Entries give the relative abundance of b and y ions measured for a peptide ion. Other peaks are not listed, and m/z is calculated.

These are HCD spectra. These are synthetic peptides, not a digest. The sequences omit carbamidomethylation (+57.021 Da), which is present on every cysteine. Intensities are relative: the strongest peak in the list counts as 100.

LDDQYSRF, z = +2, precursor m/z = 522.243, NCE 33
[166.086,30] (y1); [229.118,40] (b2); [322.187,9] (y2); [344.145,10] (b3); [409.219,39] (y3);
[472.204,2] (b4); [572.283,73] (y4); [700.341,45] (y5); [815.368,96] (y6); [930.395,100] (y7)

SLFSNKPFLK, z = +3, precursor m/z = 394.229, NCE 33
[147.113,44] (y1); [201.123,26] (b2); [252.663,2] (y4²⁺); [260.197,32] (y2); [316.710,1] (y5²⁺);
[348.192,2] (b3); [373.732,8] (y6²⁺); [407.265,13] (y3); [417.248,25] (y7²⁺); [490.782,18] (y8²⁺);
[504.318,100] (y4); [632.413,19] (y5); [746.456,16] (y6); [833.488,33] (y7)

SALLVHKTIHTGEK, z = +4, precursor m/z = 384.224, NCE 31
[147.113,40] (y1); [159.076,37] (b2); [272.160,5] (b3); [276.155,17] (y2); [286.145,9] (y5²⁺);
[333.177,17] (y3); [350.861,22] (y9³⁺); [383.884,20] (y10³⁺); [385.245,2] (b4); [393.211,3] (y7²⁺);
[421.579,19] (y11³⁺); [434.225,35] (y4); [457.259,17] (y8²⁺); [459.273,18] (y12³⁺); [482.952,2] (y13³⁺);
[525.788,100] (y9²⁺); [571.283,22] (y5); [575.322,42] (y10²⁺); [631.864,36] (y11²⁺); [684.367,9] (y6);
[688.406,2] (y12²⁺); [785.415,42] (y7); [913.510,43] (y8); [1050.569,5] (y9)

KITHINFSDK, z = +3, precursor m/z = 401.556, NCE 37
[147.113,85] (y1); [175.090,3] (y3²⁺); [240.650,7] (b4²⁺); [242.186,3] (b2); [262.140,65] (y2);
[297.192,2] (b5²⁺); [343.234,3] (b3); [349.172,100] (y3); [354.214,8] (b6²⁺); [362.187,23] (y6²⁺);
[430.717,45] (y7²⁺); [480.293,40] (b4); [481.241,10] (y8²⁺); [496.240,43] (y4); [593.377,3] (b5);
[610.283,50] (y5); [723.367,37] (y6); [860.426,8] (y7); [961.474,3] (y8)

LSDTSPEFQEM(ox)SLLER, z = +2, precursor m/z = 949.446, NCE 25
[175.119,9] (y1); [201.123,5] (b2); [304.162,10] (y2); [316.150,9] (b3); [417.198,11] (b4);
[417.246,15] (y3); [504.230,20] (b5); [530.330,4] (y4); [584.787,2] (y9²⁺); [601.283,2] (b6);
[617.362,10] (y5); [697.835,87] (y11²⁺); [730.325,6] (b7); [741.351,20] (y12²⁺); [764.397,9] (y6);
[791.875,4] (y13²⁺); [849.388,5] (y14²⁺); [877.394,4] (b8); [892.904,4] (y15²⁺); [893.440,17] (y7);
[1005.452,3] (b9); [1021.498,22] (y8); [1134.495,2] (b10); [1168.567,20] (y9); [1297.609,7] (y10);
[1368.562,2] (b12); [1394.662,100] (y11); [1481.694,17] (y12); [1582.742,2] (y13); [1594.730,1] (b14)

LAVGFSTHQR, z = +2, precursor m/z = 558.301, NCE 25
[175.119,6] (y1); [185.128,59] (b2); [284.197,8] (b3); [303.178,8] (y2); [314.662,1] (y5²⁺);
[341.218,5] (b4); [388.196,6] (y6²⁺); [416.707,29] (y7²⁺); [440.236,6] (y3); [466.241,100] (y8²⁺);
[488.287,3] (b5); [501.759,28] (y9²⁺); [541.284,11] (y4); [628.316,24] (y5); [775.385,11] (y6);
[813.425,2] (b8); [832.406,43] (y7); [931.474,18] (y8); [941.484,2] (b9); [1002.512,3] (y9)

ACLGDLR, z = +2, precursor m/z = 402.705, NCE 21
[175.119,2] (y1); [232.075,55] (b2); [288.203,32] (y2); [345.159,6] (b3); [367.187,25] (y6²⁺);
[460.251,45] (y4); [517.208,2] (b5); [573.336,100] (y5); [733.366,3] (y6)

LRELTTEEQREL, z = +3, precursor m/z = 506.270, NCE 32
[132.102,12] (y1); [270.192,5] (b2); [307.187,8] (b5²⁺); [357.711,2] (b6²⁺); [399.235,21] (b3);
[417.246,23] (y3); [452.722,2] (y7²⁺); [512.319,34] (b4); [545.304,73] (y4); [613.367,44] (b5);
[628.833,8] (b10²⁺); [674.347,100] (y5); [693.355,13] (b11²⁺); [702.360,3] (y11²⁺); [714.414,33] (b6);
[803.389,53] (y6); [843.457,27] (b7); [904.437,22] (y7); [972.500,3] (b8); [1005.485,2] (y8)

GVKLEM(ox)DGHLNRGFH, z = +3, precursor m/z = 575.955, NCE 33
[156.077,100] (y1); [157.097,12] (b2); [285.192,5] (b3); [303.145,4] (y2); [360.167,5] (y3);
[372.201,5] (y6²⁺); [398.276,18] (b4); [440.730,7] (y7²⁺); [469.241,36] (y8²⁺); [492.234,5] (b9²⁺);
[516.268,4] (y4); [526.755,7] (y9²⁺); [527.319,2] (b5); [600.272,14] (y10²⁺); [630.311,23] (y5);
[664.794,31] (y11²⁺); [721.336,54] (y12²⁺); [743.395,26] (y6); [785.383,29] (y13²⁺); [785.893,29] (b14²⁺);
[789.381,3] (b7); [846.403,1] (b8); [880.454,4] (y7); [937.475,6] (y8); [1052.502,4] (y9)

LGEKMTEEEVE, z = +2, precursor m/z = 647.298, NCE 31
[148.060,61] (y1); [171.113,7] (b2); [247.129,45] (y2); [300.155,5] (b3); [395.194,5] (b7²⁺);
[428.250,6] (b4); [459.715,14] (b8²⁺); [524.237,26] (b9²⁺); [559.291,12] (b5); [660.339,8] (b6);
[789.381,19] (b7); [918.424,37] (b8); [994.440,3] (y8); [1047.466,100] (b9); [1146.535,13] (b10);
[1180.504,3] (y10)

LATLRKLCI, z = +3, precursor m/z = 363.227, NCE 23
[132.102,30] (y1); [185.128,4] (b2); [292.133,4] (y2); [401.752,2] (y6²⁺); [452.276,35] (y7²⁺);
[478.789,11] (b8²⁺); [487.794,100] (y8²⁺); [683.456,3] (b6); [689.413,1] (y5); [802.497,1] (y6)

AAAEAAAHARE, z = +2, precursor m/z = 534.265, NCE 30
[143.081,47] (b2); [214.119,35] (b3); [343.161,40] (b4); [363.188,19] (y7²⁺); [375.199,24] (y3);
[414.198,22] (b5); [427.709,24] (y8²⁺); [460.738,23] (b10²⁺); [463.228,84] (y9²⁺); [485.235,21] (b6);
[498.746,27] (y10²⁺); [512.258,44] (y4); [583.295,60] (y5); [654.332,73] (y6); [725.369,100] (y7);
[854.411,43] (y8); [925.449,34] (y9)

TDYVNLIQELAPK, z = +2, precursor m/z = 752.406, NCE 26
[147.113,5] (y1); [217.082,22] (b2); [244.166,49] (y2); [315.203,38] (y3); [380.145,70] (b3);
[428.287,6] (y4); [479.214,15] (b4); [513.303,3] (y9²⁺); [557.329,13] (y5); [562.837,2] (y10²⁺);
[593.257,9] (b5); [644.369,5] (y11²⁺); [685.388,45] (y6); [706.341,20] (b6); [798.472,71] (y7);
[819.425,7] (b7); [911.556,28] (y8); [947.483,2] (b8); [1025.599,100] (y9); [1076.526,7] (b9);
[1124.667,35] (y10); [1189.610,4] (b10); [1260.647,4] (b11); [1287.731,13] (y11)